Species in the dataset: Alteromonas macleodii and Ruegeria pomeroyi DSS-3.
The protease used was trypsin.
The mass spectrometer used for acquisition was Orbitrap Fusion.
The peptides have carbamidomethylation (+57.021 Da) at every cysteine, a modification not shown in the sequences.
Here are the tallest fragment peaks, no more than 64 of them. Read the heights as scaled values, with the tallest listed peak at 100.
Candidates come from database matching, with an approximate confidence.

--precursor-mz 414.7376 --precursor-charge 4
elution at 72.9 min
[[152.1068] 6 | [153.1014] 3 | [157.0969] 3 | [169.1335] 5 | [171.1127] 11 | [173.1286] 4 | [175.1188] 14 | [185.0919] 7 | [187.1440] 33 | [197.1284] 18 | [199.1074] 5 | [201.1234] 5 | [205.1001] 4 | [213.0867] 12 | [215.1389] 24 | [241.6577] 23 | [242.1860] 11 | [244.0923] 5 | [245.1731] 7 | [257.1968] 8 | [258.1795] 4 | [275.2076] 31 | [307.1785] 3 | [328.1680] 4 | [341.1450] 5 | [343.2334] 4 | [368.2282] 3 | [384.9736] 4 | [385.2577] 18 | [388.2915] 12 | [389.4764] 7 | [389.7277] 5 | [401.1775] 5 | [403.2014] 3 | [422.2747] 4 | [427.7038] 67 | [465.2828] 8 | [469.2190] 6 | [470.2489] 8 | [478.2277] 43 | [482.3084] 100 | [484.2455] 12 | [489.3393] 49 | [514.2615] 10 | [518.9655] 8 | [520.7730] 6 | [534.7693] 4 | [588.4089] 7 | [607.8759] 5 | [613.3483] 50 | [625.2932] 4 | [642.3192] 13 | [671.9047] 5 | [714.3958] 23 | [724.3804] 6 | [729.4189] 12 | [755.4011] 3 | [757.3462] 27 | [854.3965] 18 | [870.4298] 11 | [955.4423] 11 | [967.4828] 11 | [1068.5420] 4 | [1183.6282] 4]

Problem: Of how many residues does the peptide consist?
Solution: It has 14 residues.

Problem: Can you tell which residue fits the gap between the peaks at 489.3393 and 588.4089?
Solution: The spacing of 99.0696 matches valine (V), whose residue mass is 99.0684.

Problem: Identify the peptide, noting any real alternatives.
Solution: TPDQLREDLVTLKK (confidence 99%)

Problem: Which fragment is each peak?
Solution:
y2	275.2076
y3	388.2915
y4	489.3393
y4++	245.1731
y5	588.4089
y10++	607.8759
y11++	671.9047
y12++	729.4189
y13+++	518.9655
y13++++	389.4764
b2	199.1074
b8	955.4423
b8++	478.2277
b9++	534.7693
y2-H2O	257.1968
y2-NH3	258.1795
b8-H2O++	469.2190
a2	171.1127
internal-PDQ	341.1450
internal-TLK	343.2334
internal-RED	401.1775
internal-LRED	514.2615
y13++++ iso1	389.7277
Likely also present: LTMPPLR (2+, m/z 414.24): y1 175.1188, b2 215.1389, y3 385.2577, y4 482.3084, y5 613.3483, y6 714.3958